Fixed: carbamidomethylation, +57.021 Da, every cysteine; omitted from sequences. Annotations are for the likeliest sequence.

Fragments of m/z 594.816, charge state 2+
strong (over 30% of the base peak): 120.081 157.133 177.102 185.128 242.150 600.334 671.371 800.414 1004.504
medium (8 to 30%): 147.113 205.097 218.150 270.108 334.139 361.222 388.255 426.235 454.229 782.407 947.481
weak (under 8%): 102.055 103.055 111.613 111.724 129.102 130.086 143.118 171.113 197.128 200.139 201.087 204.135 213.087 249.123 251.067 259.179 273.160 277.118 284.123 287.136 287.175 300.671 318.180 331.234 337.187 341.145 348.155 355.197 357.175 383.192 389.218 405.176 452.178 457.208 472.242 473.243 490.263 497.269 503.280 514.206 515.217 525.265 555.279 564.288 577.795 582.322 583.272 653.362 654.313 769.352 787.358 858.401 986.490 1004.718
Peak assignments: 147.113 is y1; 218.150 is y2; 331.234 is y3; 388.255 is y4; 503.280 is y5; 600.334 is y6; 300.671 is y6(2+); 671.371 is y7; 800.414 is y8; 947.481 is y9; 1004.504 is y10; 185.128 is b2; 242.150 is b3; 389.218 is b4; 858.401 is b9; 129.102 is y1-H2O; 130.086 is y1-NH3; 200.139 is y2-H2O; 582.322 is y6-H2O; 653.362 is y7-H2O; 782.407 is y8-H2O; 986.490 is y10-H2O; 157.133 is a2; 361.222 is a4; 143.118 is internal LG-CO; 171.113 is internal LG; 177.102 is internal GF-CO; 201.087 is internal EA; 205.097 is internal GF; 213.087 is internal PD; 249.123 is internal FE-CO; 270.108 is internal PDG; 277.118 is internal FE; 284.123 is internal APD; 318.180 is internal LGF; 334.139 is internal GFE; 341.145 is internal APDG; 348.155 is internal FEA; 357.175 is internal DGLA; 383.192 is internal PDGL; 405.176 is internal GFEA; 454.229 is internal PDGLA; 102.055 is immonium E; 120.081 is immonium F
Peptide call: ALGFEAPDGLAK
Confidence: 99%
Not ruled out: none
Theoretical neutral mass: 1187.6186 Da
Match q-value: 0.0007
Taxon: Chlorella vulgaris
Precursor neutral mass: 1187.617 Da

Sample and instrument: The sample derives from Chlorella vulgaris. The peptides result from digestion with trypsin. Fragmentation was carried out by HCD, with Q Exactive as the instrument.